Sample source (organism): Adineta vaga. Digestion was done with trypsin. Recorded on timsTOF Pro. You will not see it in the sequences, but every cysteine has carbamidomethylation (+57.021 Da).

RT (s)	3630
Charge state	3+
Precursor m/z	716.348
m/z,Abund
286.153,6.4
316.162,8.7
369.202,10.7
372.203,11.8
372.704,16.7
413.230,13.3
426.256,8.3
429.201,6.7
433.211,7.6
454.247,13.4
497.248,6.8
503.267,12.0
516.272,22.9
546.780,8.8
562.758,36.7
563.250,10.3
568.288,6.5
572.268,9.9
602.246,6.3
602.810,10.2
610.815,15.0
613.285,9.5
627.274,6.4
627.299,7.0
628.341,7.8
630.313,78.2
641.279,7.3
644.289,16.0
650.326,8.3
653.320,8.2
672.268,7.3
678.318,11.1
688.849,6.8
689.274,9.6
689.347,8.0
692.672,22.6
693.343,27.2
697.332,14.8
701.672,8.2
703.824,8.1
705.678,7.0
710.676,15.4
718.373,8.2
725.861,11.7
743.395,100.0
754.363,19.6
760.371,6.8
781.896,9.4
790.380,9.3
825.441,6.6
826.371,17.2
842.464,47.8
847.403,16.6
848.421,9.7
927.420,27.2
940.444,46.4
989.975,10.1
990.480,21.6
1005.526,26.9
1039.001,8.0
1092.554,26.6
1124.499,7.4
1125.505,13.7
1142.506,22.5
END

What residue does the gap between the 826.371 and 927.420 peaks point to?
Gap: 101.049 | Match: threonine (T) | Residue mass: 101.048

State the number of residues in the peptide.
Number of residues: 18.

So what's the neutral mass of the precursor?
From (m/z − 1.00728) × 3 we get 2146.022 Da.

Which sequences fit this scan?
APVWNEETQSYVLNFHGR
Probability correct: 99%
Runners-up: nothing close

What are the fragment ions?
ion	m/z
internal VW	286.153
y3	369.202
y6^2+	372.203
b4	454.247
internal PVWN	497.248
y8^2+	503.267
y4	516.272
y9^2+	546.780
b5	568.288
y10^2+	610.815
y5-NH3	613.285
y15^3+	627.299
y5	630.313
y17^3+	692.672
b6	697.332
precursor-NH3^3+	710.676
y12^2+	725.861
y6	743.395
y13^2+	790.380
y7-NH3	825.441
b7	826.371
y7	842.464
y14^2+	847.403
b8	927.420
y15^2+	940.444
y16^2+	989.975
y16^2+ 13C	990.480
y8	1005.526
y9	1092.554
b10-H2O	1124.499
b10-NH3	1125.505
b10	1142.506